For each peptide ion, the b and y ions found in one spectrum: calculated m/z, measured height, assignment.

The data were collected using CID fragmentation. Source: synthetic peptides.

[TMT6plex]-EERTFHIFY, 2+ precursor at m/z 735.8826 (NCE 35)
329.150	4	y2
359.213	9	b1
446.740	2	b5^2+
488.255	6	b2
515.269	72	b6^2+
571.811	100	b7^2+
579.293	3	y4
645.346	95	b8^2+
726.361	13	y5
745.404	1	b4
827.409	2	y6
892.473	8	b5
983.510	7	y7
1029.531	13	b6
1112.552	8	y8
1142.616	5	b7

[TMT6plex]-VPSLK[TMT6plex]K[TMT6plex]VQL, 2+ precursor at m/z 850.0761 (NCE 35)
329.239	16	b1
593.918	1	y6^2+
626.407	1	b4
670.965	9	b6^2+
685.960	100	y8^2+
716.487	4	y4
720.499	21	b7^2+
784.529	19	b8^2+
983.665	2	b5
1073.745	4	y5
1186.829	2	y6
1273.861	1	y7
1370.914	53	y8

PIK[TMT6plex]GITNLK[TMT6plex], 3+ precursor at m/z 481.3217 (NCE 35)
211.144	7	b2
284.705	51	b3^2+
302.205	1	y3^2+
313.215	44	b4^2+
352.729	7	y4^2+
369.757	70	b5^2+
376.276	85	y1
409.271	3	y5^2+
420.281	37	b6^2+
437.782	4	y6^2+
477.303	7	b7^2+
489.360	30	y2
533.845	37	b8^2+
568.402	11	b3
603.403	41	y3
616.411	52	y7^2+
625.423	6	b4
672.953	4	y8^2+
704.450	100	y4
738.508	7	b5
839.555	1	b6

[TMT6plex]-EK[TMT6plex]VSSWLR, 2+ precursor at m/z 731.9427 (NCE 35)
288.203	3	y2
359.213	17	b1
451.789	5	b4^2+
474.282	10	y3
495.305	17	b5^2+
552.840	100	y7^2+
561.314	11	y4
588.345	68	b6^2+
644.887	88	b7^2+
648.346	22	y5
716.471	49	b2
747.415	30	y6
815.539	16	b3
902.571	9	b4
989.603	14	b5
1104.673	36	y7
1175.682	19	b6
1288.767	74	b7

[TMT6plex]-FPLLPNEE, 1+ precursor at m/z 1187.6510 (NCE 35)
377.239	13	b1
474.291	4	b2
488.199	22	y4
587.375	37	b3
601.283	6	y5
700.460	100	b4
714.367	2	y6
797.512	1	b5
811.420	43	y7
911.555	4	b6
1040.598	26	b7

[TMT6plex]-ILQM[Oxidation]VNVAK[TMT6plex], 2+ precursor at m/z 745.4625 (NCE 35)
343.254	77	b1
376.276	78	y1
447.313	100	y2
456.338	80	b2
546.381	29	y3
584.397	92	b3
660.424	97	y4
731.432	36	b4
759.493	61	y5
830.501	52	b5
906.528	43	y6
944.544	26	b6
1034.587	49	y7
1043.612	49	b7
1114.649	42	b8
1147.671	67	y8

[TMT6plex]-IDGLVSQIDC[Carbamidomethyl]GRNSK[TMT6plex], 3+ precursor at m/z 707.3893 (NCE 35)
343.254	9	b1
376.276	16	y1
395.740	3	y5^2+
458.281	41	b2
463.308	11	y2
475.756	100	y6^2+
515.303	7	b3
533.269	4	y7^2+
577.351	20	y3
589.811	4	y8^2+
628.387	24	b4
653.840	5	y9^2+
697.356	12	y10^2+
727.455	20	b5
733.452	3	y4
746.891	8	y11^2+
772.409	15	b12^2+
790.473	3	y5
803.433	7	y12^2+
814.487	8	b6
829.430	5	b13^2+
831.943	95	y13^2+
872.946	5	b14^2+
889.457	43	y14^2+
942.546	11	b7
950.504	13	y6
1055.630	7	b8
1065.531	4	y7
1170.657	40	b9
1178.615	1	y8
1393.706	1	y10

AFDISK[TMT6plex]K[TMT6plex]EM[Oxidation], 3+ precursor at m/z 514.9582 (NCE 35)
166.053	6	y1
219.113	8	b2
295.096	11	y2
326.681	1	y3^2+
334.140	25	b3
446.260	22	b6^2+
447.224	15	b4
505.309	30	y4^2+
534.256	3	b5
548.825	63	y5^2+
605.367	32	y6^2+
624.889	92	b7^2+
652.354	31	y3
662.881	100	y7^2+
689.411	57	b8^2+
736.415	1	y8^2+

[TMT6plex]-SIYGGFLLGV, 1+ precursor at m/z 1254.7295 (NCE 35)
430.286	4	b2
593.350	9	b3
650.371	6	b4
707.393	11	b5
825.451	2	y8
854.461	43	b6
967.545	77	b7
1080.629	100	b8
1137.651	34	b9

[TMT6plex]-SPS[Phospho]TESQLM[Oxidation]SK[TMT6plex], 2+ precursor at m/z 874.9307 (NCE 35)
317.202	66	b1
376.276	47	y1
414.255	15	b2
463.308	31	y2
469.763	2	y6^2+
581.253	7	b3
584.808	16	y8^2+
610.343	15	y3
668.307	25	y9^2+
682.301	5	b4
716.833	44	y10^2+
723.427	19	y4
811.344	100	b5
851.486	17	y5
898.376	2	b6
938.518	54	y6
1026.434	7	b7
1067.560	18	y7
1139.518	18	b8
1168.608	67	y8
1286.554	6	b9
1335.606	34	y9
1373.586	9	b10
1432.659	45	y10